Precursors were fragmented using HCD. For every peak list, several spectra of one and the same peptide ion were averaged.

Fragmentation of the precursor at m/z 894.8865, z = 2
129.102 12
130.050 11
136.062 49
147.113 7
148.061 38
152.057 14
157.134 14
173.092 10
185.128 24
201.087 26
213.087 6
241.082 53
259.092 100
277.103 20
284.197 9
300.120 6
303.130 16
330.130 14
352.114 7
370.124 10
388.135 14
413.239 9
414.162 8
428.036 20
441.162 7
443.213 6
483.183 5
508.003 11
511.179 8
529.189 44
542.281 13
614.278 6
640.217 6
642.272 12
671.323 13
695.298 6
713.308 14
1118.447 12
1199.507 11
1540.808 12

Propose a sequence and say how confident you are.
1. ALVEEEPSDNDLAEEE: 99%

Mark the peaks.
[(148.06, "y1"), (277.10, "y2"), (1118.45, "y10"), (185.13, "b2"), (284.20, "b3"), (413.24, "b4"), (542.28, "b5"), (671.32, "b6"), (1199.51, "b11"), (130.05, "y1-H2O"), (259.09, "y2-H2O"), (388.14, "y3-H2O"), (157.13, "a2"), (173.09, "int AE-CO"), (201.09, "int AE"), (300.12, "int PSD"), (330.13, "int AEE"), (414.16, "int PSDN"), (443.21, "int LAEE"), (529.19, "int PSDND"), (642.27, "int PSDNDL")]

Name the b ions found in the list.
b2, b3, b4, b5, b6 and b11.

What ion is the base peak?
Peak m/z 259.092 -> y2-H2O: the last 2 residues (EE), charge 1+ after loss of water.

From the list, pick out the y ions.
y1, y2 and y10.

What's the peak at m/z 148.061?
You are looking at y1 at m/z 148.061, which corresponds to the last residue (E), charge 1+.